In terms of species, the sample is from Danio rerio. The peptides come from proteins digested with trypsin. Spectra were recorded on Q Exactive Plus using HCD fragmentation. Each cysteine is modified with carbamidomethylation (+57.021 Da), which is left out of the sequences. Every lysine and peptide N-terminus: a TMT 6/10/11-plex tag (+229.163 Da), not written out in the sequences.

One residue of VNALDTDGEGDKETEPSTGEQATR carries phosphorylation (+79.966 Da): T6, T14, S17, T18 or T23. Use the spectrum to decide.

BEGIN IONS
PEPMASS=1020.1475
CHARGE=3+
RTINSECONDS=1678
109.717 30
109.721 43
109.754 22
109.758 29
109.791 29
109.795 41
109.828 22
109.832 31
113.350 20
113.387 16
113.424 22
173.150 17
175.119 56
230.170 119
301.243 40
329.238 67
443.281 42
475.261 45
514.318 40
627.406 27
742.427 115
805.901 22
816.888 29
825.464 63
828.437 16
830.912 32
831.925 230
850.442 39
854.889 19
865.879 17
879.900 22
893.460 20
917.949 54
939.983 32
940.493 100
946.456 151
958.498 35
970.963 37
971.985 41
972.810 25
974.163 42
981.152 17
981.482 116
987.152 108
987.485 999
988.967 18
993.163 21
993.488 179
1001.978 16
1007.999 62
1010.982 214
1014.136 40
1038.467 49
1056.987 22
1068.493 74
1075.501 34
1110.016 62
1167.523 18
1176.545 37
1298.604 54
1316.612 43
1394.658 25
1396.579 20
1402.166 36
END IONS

The site of modification is T6; the peptide is VNALDT(ph)DGEGDKETEPSTGEQATR. The ion evidence from y13++ at 831.925, y17++ at 1010.982 and y18++ at 1068.493 matches a modified T6 and not a modification on T14. The assignment to T6 agrees with y13++ at 831.925, y9+ at 946.456 and y17++ at 1010.982, while the assignment to S17 does not. The assignment to T6 agrees with y13++ at 831.925, y9+ at 946.456 and y17++ at 1010.982, while the assignment to T18 does not.

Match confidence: 0.99
Annotation:
175.119,y1+
230.170,cleaved tag
301.243,a1+
329.238,b1+
443.281,b2+
475.261,y4+
514.318,b3+
627.406,b4+
742.427,b5+
825.464,b6-H3PO4+
828.437,b12-H3PO4++
831.925,y13++
917.949,y15++
940.493,b7-H3PO4+
946.456,y9+
987.485,precursor-H3PO4+++
1001.978,y17-H2O++
1007.999,b15-H3PO4++
1010.982,y17++
1014.136,precursor-H2O+++
1038.467,b7+
1056.987,b15++
1068.493,y18++
1075.501,y10+
1110.016,y19-H3PO4++
1167.523,y20-H3PO4++
1176.545,y11+
1298.604,b11-H3PO4+
1316.612,y23-H3PO4++
1396.579,b11+